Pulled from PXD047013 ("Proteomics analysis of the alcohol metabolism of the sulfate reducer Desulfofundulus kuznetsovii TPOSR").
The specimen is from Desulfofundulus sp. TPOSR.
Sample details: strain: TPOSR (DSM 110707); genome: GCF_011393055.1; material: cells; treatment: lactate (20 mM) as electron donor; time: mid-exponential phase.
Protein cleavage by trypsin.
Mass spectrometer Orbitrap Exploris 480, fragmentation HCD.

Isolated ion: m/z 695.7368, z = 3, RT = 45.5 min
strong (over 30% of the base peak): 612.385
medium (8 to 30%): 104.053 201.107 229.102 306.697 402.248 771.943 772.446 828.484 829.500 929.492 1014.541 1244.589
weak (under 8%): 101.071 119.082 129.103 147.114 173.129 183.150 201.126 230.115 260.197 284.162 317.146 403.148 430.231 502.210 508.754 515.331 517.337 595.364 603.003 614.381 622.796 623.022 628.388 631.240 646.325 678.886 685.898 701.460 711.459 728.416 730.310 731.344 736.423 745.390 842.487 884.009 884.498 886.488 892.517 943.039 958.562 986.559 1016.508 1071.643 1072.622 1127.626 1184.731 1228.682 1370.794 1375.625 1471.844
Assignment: ISTQLATDALLEQAIKEIK (99%)
Modifications: none | Formula: C92H161N23O31 | Precursor mass error: +7.5 ppm | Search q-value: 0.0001 | Protein match: Chromosomal replication initiator protein DnaA (dnaA, A0A1M6D235) | Residues: 421-439 | Order taken from the database: E12-Q13, A14-I15, K16-E17
Peak labels: 101.071 (imm. Q), 129.103 (y_1-H2O), 147.114 (y_1), 173.129 (a_2), 201.126 (b_2), 260.197 (y_2), 284.162 (b_3-H2O), 317.146 (internal STQ), 430.231 (b_4), 517.337 (y_4), 628.388 (y_11^2+), 685.898 (y_12^2+), 701.460 (y_6), 736.423 (y_13^2+), 771.943 (y_14^2+), 772.446 (y_14^2+ M+1), 828.484 (y_15^2+), 884.009 (y_16-NH3^2+), 892.517 (y_16^2+), 943.039 (y_17^2+), 958.562 (y_8), 986.559 (y_18^2+), 1014.541 (b_10), 1071.643 (y_9), 1127.626 (b_11), 1184.731 (y_10), 1370.794 (y_12), 1471.844 (y_13)